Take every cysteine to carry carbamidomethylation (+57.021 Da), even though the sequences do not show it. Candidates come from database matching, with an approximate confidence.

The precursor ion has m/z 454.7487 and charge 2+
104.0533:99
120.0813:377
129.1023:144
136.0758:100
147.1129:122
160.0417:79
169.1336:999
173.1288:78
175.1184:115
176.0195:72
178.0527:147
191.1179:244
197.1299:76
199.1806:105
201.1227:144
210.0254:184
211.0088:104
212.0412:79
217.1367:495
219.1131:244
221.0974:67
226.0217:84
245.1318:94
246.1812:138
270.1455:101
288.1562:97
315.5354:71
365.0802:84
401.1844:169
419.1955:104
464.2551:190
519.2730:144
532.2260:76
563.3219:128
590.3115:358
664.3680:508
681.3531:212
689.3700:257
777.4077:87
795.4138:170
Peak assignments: [(147.1129, "y1 +K"), (246.1812, "y2 +V"), (464.2551, "y4 +SM"), (563.3219, "y5 +V"), (664.3680, "y6 +T"), (795.4138, "y7 +M"), (245.1318, "b2 +LM"), (129.1023, "y1-H2O"), (217.1367, "a2"), (270.1455, "internal TVS-H2O"), (288.1562, "internal TVS"), (419.1955, "internal MTVS"), (104.0533, "M immonium")]
First choice: LMTVSMVK (prob. 0.99)
Modified residues: none | Elemental formula: C39H73N9O11S2 | Bonds covered: 6 of 7 | Precursor neutral mass: 907.483 Da | Order taken from the database: S5-M6

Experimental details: Enzyme: trypsin. The peptide ions were fragmented by HCD; the mass spectrometer was Q Exactive.